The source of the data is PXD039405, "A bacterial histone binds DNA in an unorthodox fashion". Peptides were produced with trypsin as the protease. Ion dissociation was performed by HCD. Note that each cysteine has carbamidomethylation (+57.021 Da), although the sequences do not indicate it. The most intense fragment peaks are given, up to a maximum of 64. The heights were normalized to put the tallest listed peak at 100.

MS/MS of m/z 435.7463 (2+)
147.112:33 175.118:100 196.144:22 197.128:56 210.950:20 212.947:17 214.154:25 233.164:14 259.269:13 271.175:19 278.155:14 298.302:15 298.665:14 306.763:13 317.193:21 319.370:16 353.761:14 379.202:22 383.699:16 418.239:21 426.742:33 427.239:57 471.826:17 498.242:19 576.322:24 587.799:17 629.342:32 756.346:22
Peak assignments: {"y1": 147.112, "y2": 278.155, "y3": 379.202, "y5": 629.342, "y4-H2O": 498.242, "b5-NH3": 576.322, "a2": 214.154, "precursor-H2O 2+": 426.742, "precursor-NH3 2+": 427.239}
Proposed peptides: {"QILHTMK": "95%"}
Modifications: none | Explained intensity: 37% | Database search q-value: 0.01 | Protein: Oxidoreductase (B9G79_18065, A0A1Z3NCZ8) | Species: Bdellovibrio bacteriovorus | Measured neutral mass: 869.478 Da | Order not fixed by the main ion series: Q1-I2, L3-H4